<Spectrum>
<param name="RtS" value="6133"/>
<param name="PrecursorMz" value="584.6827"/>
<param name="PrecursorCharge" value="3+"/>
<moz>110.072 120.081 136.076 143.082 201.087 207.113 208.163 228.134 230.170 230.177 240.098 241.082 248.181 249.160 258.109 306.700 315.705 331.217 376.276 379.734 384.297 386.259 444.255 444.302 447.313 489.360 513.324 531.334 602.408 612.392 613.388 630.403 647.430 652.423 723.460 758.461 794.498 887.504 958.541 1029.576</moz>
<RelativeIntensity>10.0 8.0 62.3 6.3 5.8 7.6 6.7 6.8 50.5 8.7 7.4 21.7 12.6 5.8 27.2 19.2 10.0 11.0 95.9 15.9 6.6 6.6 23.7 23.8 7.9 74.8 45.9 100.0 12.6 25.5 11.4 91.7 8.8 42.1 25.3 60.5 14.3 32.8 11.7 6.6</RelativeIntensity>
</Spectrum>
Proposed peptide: (tmt)-TLSVQEAAAYLK(tmt), probability 99%
Chemical formula: C74[13C]8H136N16[15N]2O23 | Calculated monoisotopic mass: 1751.0235 Da | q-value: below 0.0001 | Organism: Homo sapiens | Neutral mass: 1751.026 Da
Identified fragments:
- 376.276: y1
- 489.360: y2
- 652.423: y3
- 723.460: y4
- 794.498: y5
- 331.217: b1
- 444.302: b2
- 531.334: b3
- 630.403: b4
- 758.461: b5
- 887.504: b6
- 958.541: b7
- 1029.576: b8
- 513.324: b3-H2O
- 612.392: b4-H2O
- 602.408: a4
- 143.082: internal AA
- 201.087: internal EA
- 228.134: internal VQ
- 240.098: internal QE-H2O
- 258.109: internal QE
- 136.076: imm Y
- 230.170: tag ion

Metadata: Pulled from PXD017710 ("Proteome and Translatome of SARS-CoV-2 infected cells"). organism=Homo sapiens. Sample details: run type: fraction series; material: cells; fraction: 6. Proteins were cut into peptides with trypsin. Spectra from Q Exactive HF, fragmentation method HCD.